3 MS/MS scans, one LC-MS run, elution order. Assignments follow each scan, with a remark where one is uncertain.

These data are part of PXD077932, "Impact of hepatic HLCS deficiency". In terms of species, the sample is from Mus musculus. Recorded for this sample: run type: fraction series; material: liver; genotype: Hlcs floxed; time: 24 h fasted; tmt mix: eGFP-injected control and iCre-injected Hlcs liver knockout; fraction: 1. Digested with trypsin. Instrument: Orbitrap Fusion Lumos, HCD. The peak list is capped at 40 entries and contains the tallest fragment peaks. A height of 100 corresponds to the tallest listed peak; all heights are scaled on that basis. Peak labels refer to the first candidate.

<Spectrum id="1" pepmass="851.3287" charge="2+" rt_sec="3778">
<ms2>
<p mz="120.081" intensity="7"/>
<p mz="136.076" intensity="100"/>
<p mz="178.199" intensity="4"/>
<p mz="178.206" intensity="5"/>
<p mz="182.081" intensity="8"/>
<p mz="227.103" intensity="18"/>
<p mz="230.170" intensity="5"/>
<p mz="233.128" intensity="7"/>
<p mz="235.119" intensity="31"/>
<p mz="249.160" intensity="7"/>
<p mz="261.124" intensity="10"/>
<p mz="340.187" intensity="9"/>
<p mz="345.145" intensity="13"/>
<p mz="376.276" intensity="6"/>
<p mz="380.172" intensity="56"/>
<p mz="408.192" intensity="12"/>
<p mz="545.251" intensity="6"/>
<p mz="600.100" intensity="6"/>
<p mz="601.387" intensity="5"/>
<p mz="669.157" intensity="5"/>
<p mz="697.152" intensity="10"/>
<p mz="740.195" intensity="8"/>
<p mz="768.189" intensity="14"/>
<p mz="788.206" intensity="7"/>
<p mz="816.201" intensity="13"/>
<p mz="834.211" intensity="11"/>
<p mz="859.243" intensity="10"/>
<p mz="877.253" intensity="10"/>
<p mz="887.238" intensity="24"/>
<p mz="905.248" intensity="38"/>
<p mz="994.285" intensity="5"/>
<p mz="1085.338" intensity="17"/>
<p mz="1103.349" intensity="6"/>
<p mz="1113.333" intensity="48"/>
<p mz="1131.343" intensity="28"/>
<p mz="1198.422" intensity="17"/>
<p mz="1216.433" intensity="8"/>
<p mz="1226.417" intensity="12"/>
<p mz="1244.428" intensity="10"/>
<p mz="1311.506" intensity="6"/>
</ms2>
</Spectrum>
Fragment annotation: no ion series assigned
Top candidate: none found

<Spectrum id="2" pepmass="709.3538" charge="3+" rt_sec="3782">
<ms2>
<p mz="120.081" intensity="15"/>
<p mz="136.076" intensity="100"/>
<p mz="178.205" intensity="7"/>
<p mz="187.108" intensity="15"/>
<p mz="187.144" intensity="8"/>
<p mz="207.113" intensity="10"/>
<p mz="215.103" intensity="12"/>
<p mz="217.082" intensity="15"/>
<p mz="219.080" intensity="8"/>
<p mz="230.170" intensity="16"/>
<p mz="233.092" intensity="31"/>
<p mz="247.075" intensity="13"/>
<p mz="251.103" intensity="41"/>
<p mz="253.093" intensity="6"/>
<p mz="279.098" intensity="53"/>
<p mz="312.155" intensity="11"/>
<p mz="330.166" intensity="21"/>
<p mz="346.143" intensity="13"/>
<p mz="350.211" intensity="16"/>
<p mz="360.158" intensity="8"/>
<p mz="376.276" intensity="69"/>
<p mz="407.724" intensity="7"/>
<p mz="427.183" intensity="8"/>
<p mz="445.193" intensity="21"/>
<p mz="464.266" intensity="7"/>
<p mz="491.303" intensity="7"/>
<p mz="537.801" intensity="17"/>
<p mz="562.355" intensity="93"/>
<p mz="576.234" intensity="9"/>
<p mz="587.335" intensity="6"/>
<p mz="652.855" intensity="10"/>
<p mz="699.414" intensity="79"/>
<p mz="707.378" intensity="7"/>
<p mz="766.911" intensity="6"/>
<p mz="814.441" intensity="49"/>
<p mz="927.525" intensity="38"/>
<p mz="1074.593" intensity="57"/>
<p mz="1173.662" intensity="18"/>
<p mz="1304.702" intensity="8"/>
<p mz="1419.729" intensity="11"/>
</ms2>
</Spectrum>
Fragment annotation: no ion series assigned
Top candidate: no reliable match

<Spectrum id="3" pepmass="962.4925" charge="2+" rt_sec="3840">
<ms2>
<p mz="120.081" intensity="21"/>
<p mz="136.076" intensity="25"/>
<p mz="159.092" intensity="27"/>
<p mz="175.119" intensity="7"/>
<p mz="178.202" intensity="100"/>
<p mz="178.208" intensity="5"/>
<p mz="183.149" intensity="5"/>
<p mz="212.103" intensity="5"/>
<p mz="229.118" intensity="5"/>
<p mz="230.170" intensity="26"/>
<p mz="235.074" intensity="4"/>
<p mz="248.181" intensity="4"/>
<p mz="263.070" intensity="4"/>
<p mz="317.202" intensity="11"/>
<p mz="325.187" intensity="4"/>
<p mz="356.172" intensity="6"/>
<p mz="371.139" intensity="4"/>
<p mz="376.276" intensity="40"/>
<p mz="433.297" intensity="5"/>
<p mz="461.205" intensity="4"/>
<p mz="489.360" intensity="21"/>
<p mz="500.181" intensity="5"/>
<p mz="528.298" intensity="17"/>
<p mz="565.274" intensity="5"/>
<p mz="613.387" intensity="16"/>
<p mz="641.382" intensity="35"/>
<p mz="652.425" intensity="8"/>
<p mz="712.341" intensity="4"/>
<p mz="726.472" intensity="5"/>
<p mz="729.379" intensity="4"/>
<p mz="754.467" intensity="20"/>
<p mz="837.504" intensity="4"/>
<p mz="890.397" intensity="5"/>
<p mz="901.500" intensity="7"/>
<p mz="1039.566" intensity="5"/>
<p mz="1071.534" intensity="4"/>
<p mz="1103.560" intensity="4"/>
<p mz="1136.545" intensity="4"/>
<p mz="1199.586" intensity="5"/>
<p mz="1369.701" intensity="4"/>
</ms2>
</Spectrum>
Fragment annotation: no ion series assigned
Top candidate: not identified